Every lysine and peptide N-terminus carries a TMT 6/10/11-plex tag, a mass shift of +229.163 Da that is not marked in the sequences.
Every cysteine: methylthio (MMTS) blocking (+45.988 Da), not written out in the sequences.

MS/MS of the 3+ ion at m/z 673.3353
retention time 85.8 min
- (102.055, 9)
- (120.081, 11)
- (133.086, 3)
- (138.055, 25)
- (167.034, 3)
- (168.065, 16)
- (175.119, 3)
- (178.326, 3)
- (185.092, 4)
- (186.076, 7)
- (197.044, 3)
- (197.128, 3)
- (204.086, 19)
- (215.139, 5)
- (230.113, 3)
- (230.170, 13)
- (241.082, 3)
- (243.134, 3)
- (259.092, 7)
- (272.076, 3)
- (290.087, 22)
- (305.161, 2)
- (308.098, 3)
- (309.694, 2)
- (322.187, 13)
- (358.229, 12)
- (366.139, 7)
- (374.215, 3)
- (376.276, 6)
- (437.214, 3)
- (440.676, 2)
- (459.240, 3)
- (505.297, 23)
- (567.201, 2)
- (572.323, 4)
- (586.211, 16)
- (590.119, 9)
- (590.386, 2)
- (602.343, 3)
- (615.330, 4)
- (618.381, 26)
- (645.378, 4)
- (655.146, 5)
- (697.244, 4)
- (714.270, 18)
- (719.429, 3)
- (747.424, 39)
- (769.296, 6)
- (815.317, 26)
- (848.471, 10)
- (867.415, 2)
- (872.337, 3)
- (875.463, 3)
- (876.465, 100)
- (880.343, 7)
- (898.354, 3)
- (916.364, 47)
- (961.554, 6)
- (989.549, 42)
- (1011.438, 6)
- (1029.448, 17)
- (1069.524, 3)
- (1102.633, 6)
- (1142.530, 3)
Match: QFLEELLTTQCDRF
Estimated confidence: secure
Intensity explained: 72%
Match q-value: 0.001
Observed mass: 2016.984 Da
Termini: one end was not made by the enzyme
Order not fixed by the main ion series: R13-F14
Annotated peaks: 322.187 y2; 437.214 y3; 586.211 y4; 714.270 y5; 815.317 y6; 916.364 y7; 1029.448 y8; 1142.530 y9; 358.229 b1; 505.297 b2; 618.381 b3; 747.424 b4; 876.465 b5; 989.549 b6; 1102.633 b7; 305.161 y2-NH3; 697.244 y5-NH3; 898.354 y7-H2O; 1011.438 y8-H2O; 590.386 a3; 719.429 a4; 848.471 a5; 961.554 a6; 197.128 internal-LT-H2O; 215.139 internal-LT; 230.113 internal-TQ; 241.082 internal-EE-H2O; 243.134 internal-LE; 259.092 internal-EE; 102.055 immonium E; 120.081 immonium F; 230.170 cleaved tag

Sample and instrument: Taxonomy: Mus musculus. Sample details: strain: C57BL/6J; material: quadriceps muscle; extract: TiO2 phosphopeptide enrichment (acetyl-lysine flow-through); sex: female; mixed groups: young, aged, aged + Corylin, pooled reference. The peptides result from digestion with trypsin. Mass spectrometer used: Orbitrap Fusion Lumos.